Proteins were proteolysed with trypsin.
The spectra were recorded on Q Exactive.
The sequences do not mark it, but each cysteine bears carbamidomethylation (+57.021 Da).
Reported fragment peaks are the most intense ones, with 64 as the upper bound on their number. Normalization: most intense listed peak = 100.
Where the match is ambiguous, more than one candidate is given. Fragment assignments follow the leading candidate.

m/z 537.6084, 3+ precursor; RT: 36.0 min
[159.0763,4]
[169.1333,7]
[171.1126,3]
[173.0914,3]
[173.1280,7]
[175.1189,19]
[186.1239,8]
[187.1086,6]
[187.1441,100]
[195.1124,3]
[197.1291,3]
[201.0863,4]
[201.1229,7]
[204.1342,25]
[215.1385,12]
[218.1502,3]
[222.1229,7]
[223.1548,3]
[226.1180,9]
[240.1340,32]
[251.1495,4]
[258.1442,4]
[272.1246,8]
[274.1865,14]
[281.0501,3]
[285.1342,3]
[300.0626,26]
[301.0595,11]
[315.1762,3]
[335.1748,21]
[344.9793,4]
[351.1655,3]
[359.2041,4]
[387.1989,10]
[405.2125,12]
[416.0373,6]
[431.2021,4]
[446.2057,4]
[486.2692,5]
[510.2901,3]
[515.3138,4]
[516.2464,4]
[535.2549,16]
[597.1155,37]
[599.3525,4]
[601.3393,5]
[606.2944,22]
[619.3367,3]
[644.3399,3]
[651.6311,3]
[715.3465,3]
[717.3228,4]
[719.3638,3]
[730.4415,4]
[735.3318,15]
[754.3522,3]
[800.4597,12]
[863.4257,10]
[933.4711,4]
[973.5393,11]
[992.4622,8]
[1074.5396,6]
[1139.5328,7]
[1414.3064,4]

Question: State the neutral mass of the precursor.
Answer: Neutral mass = 3 × (m/z − 1.00728) = 1609.803 Da.

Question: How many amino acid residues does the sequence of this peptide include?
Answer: Number of residues: 14.

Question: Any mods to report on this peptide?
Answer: No, none.

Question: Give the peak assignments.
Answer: internal EA-CO = 173.0914, y2-H2O = 186.1239, y2-NH3 = 187.1086, a2 = 187.1441, b2-H2O = 197.1291, internal EA = 201.0863, y2 = 204.1342, b2 = 215.1385, internal EK-H2O = 240.1340, internal EK = 258.1442, internal EAA = 272.1246, y3 = 335.1748, internal EKF-H2O = 387.1989, internal EKF = 405.2125, y4-H2O = 446.2057, y5 = 535.2549, b5-H2O = 601.3393, y6 = 606.2944, b5 = 619.3367, y7-H2O = 717.3228, y7 = 735.3318, y8 = 863.4257, y9 = 992.4622, y10 = 1139.5328

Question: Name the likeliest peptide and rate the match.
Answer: TIEKFEKEAAEMGK
Confidence in the match: 99%

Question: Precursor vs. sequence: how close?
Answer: Error in ppm: +0.8 (calculated m/z 537.6080).

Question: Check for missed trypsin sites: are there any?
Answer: 2, after K4 and K7.